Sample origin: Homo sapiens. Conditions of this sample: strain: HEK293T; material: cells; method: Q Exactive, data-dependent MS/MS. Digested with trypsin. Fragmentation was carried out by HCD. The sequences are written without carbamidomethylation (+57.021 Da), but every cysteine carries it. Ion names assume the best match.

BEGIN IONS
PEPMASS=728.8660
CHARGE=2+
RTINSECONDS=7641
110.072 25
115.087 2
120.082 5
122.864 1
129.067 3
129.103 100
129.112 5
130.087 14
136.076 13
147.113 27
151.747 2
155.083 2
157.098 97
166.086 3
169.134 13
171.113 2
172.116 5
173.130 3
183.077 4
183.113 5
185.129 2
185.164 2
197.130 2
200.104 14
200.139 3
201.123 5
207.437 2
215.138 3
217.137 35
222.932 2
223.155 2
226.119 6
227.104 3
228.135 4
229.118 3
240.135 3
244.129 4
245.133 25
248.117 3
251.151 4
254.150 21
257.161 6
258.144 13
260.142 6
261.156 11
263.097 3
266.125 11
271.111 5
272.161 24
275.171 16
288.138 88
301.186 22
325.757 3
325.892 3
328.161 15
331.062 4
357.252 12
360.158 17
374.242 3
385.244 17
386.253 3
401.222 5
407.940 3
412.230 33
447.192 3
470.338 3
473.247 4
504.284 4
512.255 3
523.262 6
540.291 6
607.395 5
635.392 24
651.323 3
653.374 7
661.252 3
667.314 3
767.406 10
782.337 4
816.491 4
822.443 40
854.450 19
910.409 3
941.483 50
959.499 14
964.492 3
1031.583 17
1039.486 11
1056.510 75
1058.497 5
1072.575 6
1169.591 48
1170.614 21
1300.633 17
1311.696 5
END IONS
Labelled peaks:
110.072 → H immonium
129.103 → a1+
130.087 → y1-NH3+
147.113 → y1+
157.098 → b1+
200.139 → internal NL-CO
201.123 → internal LD-CO
217.137 → internal ML-CO
228.135 → internal NL
229.118 → internal LD
245.133 → internal ML
257.161 → y2-H2O+
258.144 → y2-NH3+
260.142 → a2+
266.125 → internal QH
275.171 → y2+
288.138 → b2+
360.158 → internal MLD
401.222 → b3+
412.230 → y3+
447.192 → internal MLDS
523.262 → y4-NH3+
540.291 → y4+
653.374 → y5+
854.450 → y7+
941.483 → y8+
1039.486 → y9-NH3+
1056.510 → y9+
1169.591 → y10+
1300.633 → y11+
Hits:
1. [Carbamyl]-IMLDSSNLQHQK (99%)
PTMs: carbamylation on the N-terminus; Formula: C60H101N19O21S; Precursor error: +2.4 ppm; Bonds covered: 10 of 11; From protein: Exosome complex exonuclease RRP44 (DIS3, Q9Y2L1); Protein's organism: Homo sapiens; Precursor neutral mass: 1455.717 Da